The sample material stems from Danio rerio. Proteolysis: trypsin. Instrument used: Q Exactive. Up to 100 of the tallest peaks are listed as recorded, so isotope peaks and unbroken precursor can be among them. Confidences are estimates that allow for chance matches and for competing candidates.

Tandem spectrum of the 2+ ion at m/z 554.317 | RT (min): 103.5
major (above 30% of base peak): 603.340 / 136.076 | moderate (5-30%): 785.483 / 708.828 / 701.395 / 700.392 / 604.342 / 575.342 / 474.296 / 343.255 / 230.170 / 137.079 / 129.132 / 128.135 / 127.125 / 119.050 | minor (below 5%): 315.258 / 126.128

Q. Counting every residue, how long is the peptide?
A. The peptide has 7 residues.

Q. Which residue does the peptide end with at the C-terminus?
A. Leucine or isoleucine, symbol L/I.

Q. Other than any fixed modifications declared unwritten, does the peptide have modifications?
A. The answer is yes: a TMT 6/10/11-plex tag on the N-terminus.

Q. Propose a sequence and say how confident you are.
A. [TMT6plex]-LMEPIYL (fairly confident)

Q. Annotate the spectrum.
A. 126.13 -> reporter; 127.13 -> reporter; 128.14 -> reporter; 129.13 -> reporter; 136.08 -> immonium Y; 137.08 -> immonium Y M+1; 230.17 -> whole tag; 315.26 -> a1+; 343.26 -> b1+; 474.30 -> b2+; 575.34 -> a3+; 603.34 -> b3+; 604.34 -> b3+ M+1; 700.39 -> b4+; 701.40 -> b4+ M+1

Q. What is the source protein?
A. Elongation factor 2b (eef2b, Q6P3J5), residues 740 to 746 (not unique: other genes encoding it, 1).

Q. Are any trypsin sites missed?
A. It has none.